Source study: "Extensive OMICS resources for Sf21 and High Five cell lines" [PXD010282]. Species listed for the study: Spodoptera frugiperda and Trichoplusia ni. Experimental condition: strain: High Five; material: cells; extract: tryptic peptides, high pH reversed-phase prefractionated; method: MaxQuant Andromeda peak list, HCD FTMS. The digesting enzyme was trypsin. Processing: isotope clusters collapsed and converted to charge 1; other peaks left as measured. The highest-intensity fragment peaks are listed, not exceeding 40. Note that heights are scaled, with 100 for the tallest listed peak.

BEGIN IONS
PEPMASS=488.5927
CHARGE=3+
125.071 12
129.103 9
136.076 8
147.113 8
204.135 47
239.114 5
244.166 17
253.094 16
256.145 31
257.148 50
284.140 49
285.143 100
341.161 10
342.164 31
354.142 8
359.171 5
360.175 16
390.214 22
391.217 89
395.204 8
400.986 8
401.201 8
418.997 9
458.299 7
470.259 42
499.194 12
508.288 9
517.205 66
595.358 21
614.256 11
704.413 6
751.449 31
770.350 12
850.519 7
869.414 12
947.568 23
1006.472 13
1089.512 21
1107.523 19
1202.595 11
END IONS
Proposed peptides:
1) HN(deam)TYPVGVHTLPK [almost certain, 98%]
PTMs: deamidation on N2 | Molecular formula: C67H102N18O19 | Calculated monoisotopic mass: 1462.7569 Da | Protein: Adenosylhomocysteinase (LOC113493478, A0A7E5VG48) | Location: 374-386 | Organism: Trichoplusia ni | Neutral mass: 1462.756 Da | Residues the ladder does not order: H1-N2
Marked peaks:
129.10 y1-H2O
136.08 imm. Y
147.11 y1
244.17 y2
253.09 b2
354.14 b3
395.20 internal-GVHT
458.30 y4
499.19 b4-H2O
517.21 b4
595.36 y5
614.26 b5
751.45 y7
770.35 b7
850.52 y8
869.41 b8
947.57 y9
1006.47 b9
1089.51 b10-H2O
1107.52 b10
1202.60 b11-H2O